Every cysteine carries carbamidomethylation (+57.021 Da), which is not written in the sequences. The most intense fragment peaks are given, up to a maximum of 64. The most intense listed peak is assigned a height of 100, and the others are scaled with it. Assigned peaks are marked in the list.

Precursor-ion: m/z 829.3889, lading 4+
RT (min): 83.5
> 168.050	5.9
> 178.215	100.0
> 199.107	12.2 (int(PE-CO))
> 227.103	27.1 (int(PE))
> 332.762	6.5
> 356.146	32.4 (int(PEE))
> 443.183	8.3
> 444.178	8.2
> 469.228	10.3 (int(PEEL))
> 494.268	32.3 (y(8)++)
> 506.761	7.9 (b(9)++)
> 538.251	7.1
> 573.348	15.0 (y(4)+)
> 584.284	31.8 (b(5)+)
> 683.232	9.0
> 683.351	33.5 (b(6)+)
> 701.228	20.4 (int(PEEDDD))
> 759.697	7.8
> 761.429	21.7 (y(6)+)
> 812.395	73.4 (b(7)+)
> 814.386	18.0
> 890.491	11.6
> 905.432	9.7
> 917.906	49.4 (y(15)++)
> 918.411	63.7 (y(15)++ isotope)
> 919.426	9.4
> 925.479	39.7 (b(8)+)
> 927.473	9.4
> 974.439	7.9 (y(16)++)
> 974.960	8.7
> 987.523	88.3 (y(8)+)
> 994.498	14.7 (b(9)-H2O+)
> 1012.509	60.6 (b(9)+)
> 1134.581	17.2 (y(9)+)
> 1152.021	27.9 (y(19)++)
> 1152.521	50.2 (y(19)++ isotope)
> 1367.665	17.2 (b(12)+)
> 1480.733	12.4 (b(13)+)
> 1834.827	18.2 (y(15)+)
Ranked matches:
* HGFELVELSPEELPEEDDDFPESTGVK[+114.0429]R [probable]
Mods: a diglycine remnant of ubiquitin on K27
Calculated mass: 3313.5263 Da
Precursor mass error: +0.1 ppm
Matched intensity: 78%
Backbone bonds with an ion: 11 of 27
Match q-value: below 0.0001
Observed mass: 3313.526 Da

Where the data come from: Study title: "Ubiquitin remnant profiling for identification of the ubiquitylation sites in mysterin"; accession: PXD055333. Taxonomy: Homo sapiens. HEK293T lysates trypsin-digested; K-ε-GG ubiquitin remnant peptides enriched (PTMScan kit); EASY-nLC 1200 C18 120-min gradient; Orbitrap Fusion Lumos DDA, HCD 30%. Recorded for this sample: strain: HEK293T; material: cells; genotype: mysterin RZ finger mutant (H4509A) overexpression; extract: K-ε-GG ubiquitin remnant peptide enrichment. For digestion, trypsin was used. Data were collected with HCD fragmentation on Orbitrap Fusion Lumos.